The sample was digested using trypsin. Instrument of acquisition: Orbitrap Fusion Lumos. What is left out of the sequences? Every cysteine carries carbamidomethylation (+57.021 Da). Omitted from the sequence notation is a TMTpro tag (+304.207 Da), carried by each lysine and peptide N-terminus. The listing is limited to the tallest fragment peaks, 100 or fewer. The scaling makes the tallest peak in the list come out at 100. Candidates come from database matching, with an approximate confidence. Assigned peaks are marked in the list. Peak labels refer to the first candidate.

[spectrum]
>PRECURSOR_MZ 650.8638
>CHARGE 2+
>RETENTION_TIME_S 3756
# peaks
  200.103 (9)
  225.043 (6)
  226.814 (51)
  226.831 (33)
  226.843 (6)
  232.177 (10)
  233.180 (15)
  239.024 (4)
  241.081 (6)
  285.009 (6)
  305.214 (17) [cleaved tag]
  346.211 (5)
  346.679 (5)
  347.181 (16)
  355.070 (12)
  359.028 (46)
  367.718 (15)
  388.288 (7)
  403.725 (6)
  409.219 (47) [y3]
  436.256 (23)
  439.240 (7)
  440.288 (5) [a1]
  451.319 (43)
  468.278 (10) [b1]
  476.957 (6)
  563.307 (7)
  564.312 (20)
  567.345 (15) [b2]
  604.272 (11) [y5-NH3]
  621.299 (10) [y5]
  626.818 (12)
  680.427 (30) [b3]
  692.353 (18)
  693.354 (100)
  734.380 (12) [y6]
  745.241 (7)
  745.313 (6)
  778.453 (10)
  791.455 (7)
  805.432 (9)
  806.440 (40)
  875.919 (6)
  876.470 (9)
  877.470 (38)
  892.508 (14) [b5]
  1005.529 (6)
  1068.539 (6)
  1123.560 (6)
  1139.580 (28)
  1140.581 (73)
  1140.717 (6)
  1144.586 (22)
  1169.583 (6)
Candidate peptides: {"YVLPDYAR": 0.95}
Modified residues: only the fixed ones | Chemical formula: C55[13C]7H94N12[15N]2O16 | Backbone bonds with an ion: 4 of 7 | Neutral mass: 1299.713 Da | Residues the ladder does not order: P4-D5, Y6-R8